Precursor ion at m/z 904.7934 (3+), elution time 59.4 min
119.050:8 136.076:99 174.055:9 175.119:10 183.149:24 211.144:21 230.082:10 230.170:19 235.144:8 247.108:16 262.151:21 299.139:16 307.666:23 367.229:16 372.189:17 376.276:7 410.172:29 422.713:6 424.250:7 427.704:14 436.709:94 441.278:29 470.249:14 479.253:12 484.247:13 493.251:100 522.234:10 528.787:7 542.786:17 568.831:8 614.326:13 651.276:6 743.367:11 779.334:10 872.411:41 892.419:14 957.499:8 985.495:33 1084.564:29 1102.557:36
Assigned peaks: immonium Y (136.076), y1 (175.119), internal PL-CO (183.149), internal PL (211.144), intact tag (230.170), y2 (262.151), b3++ (307.666), b1 (367.229), b4++ (372.189), b2 (424.250), b5-H2O++ (427.704), b5++ (436.709), b6-H2O++ (484.247), b6++ (493.251), y4 (522.234), b7++ (542.786), b3 (614.326), y5 (651.276), b4 (743.367), y6 (779.334), b5 (872.411), y7 (892.419), a6 (957.499), b6 (985.495), b7 (1084.564), y9 (1102.557)
Ranking:
* [TMT6plex]-HGW[Trp->Kynurenin]EELVYYTVPLIQEMESR (90%)
Molecular formula: C120[13C]4H187N28[15N]O37S; Calculated monoisotopic mass: 2711.3468 Da; Bonds covered: 14 of 19; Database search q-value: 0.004; From protein: Protein NipSnap homolog 2 (Nipsnap2, O55126); Residues: 251-270

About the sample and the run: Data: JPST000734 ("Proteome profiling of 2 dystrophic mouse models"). The sample is from Mus musculus. Recorded for this sample: strain: C57BL/6 background; material: tibialis anterior muscle; health: mixed: healthy and Duchenne muscular dystrophy models; multiplexed genotypes: wild type, mdx, mdx52 (3 mice each); fraction: IEF fraction 45. Proteins were subjected to digestion with trypsin. Fragmentation was carried out by HCD, with Q Exactive as the instrument.